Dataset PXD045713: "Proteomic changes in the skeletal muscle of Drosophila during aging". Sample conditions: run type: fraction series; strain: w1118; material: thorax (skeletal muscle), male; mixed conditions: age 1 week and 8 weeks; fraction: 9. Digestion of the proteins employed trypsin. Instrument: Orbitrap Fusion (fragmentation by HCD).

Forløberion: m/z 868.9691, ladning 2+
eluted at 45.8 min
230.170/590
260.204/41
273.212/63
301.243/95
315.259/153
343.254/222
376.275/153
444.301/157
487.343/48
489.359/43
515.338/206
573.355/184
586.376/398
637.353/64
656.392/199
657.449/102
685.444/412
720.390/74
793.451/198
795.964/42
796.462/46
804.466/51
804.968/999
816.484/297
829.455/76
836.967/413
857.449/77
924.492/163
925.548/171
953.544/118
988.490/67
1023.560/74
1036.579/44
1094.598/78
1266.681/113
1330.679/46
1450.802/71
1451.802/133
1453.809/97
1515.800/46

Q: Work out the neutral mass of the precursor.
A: The calculation (m/z − 1.00728) × 2 returns 1735.924 Da.

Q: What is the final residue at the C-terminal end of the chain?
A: K, lysine.

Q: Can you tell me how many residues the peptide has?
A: The peptide is 12 residues long.

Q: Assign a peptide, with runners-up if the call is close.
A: (+229.16)-ITAAVMHM(+15.99)GGM(+15.99)K(+229.16)
Reliability: high

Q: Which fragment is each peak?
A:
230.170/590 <tag ion>
260.204/41 <?>
273.212/63 <?>
301.243/95 <?>
315.259/153 <a1>
343.254/222 <b1>
376.275/153 <y1>
444.301/157 <b2>
487.343/48 <a3>
489.359/43 <?>
515.338/206 <b3>
573.355/184 <y4-CH4SO>
586.376/398 <b4>
637.353/64 <y4>
656.392/199 <?>
657.449/102 <a5>
685.444/412 <b5>
720.390/74 <y5-CH4SO>
793.451/198 <?>
795.964/42 <?>
796.462/46 <?>
804.466/51 <?>
804.968/999 <?>
816.484/297 <b6>
829.455/76 <?>
836.967/413 <precursor-CH4SO^2+>
857.449/77 <y6-CH4SO>
924.492/163 <?>
925.548/171 <a7>
953.544/118 <b7>
988.490/67 <y7-CH4SO>
1023.560/74 <?>
1036.579/44 <b8-CH4SO>
1094.598/78 <?>
1266.681/113 <?>
1330.679/46 <y11-CH4SO>
1450.802/71 <?>
1451.802/133 <?>
1453.809/97 <?>
1515.800/46 <?>